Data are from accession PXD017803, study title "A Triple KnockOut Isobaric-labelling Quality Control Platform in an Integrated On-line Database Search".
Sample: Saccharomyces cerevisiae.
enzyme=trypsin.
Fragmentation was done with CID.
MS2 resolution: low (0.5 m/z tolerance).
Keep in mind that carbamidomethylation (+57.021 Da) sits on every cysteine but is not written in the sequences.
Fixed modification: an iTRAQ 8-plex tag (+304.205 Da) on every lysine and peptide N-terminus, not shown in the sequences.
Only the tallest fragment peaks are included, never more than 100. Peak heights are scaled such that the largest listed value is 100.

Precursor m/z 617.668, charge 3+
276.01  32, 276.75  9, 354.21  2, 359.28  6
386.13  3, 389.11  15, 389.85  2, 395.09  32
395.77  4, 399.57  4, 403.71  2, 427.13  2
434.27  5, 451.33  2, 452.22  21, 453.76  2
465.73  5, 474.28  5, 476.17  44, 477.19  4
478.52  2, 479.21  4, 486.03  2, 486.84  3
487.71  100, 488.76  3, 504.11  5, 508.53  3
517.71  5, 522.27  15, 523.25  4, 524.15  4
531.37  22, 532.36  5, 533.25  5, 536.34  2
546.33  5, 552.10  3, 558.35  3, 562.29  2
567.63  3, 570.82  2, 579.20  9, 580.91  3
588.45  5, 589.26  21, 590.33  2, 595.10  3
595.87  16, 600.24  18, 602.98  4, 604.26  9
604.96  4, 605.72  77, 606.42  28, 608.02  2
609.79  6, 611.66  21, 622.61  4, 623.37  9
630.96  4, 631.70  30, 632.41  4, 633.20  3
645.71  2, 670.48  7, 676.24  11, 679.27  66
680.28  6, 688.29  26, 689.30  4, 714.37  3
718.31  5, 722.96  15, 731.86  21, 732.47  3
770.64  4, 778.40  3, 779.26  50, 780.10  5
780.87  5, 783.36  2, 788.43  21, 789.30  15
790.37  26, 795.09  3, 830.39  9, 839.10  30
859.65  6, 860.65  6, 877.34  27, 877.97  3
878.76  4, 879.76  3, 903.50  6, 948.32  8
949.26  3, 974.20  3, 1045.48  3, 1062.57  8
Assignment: EVANANASNSLSITR
Chance of being right: 0.99
Alternatives: none
Molecular formula: C69[13C]7H131N24[15N]O28; Calculated mass: 1849.9801 Da; Share of listed intensity explained: 59%; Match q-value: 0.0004; From protein: Antiviral helicase SKI2 (SKI2, P35207); Taxon: Saccharomyces cerevisiae; Order not shown by the fragments: E1-V2, A5-N6
Peaks accounted for: 276.01 = y2; 389.11 = y3; 452.22 = b6 2+; 476.17 = y4; 477.19 = y4 iso1; 487.71 = b7 2+; 522.27 = b8-H2O 2+; 531.37 = b8 2+; 533.25 = b2; 579.20 = b9-H2O 2+; 589.26 = y5; 590.33 = y5 iso1; 604.26 = b3; 611.66 = parent-H2O 3+; 631.70 = b10 2+; 676.24 = y6; 679.27 = b11-H2O 2+; 688.29 = b11 2+; 718.31 = b4; 722.96 = b12-H2O 2+; 731.86 = b12 2+; 779.26 = b13-H2O 2+; 788.43 = b13 2+; 790.37 = y7; 839.10 = b14 2+; 877.34 = y8; 948.32 = y9; 949.26 = y9 iso1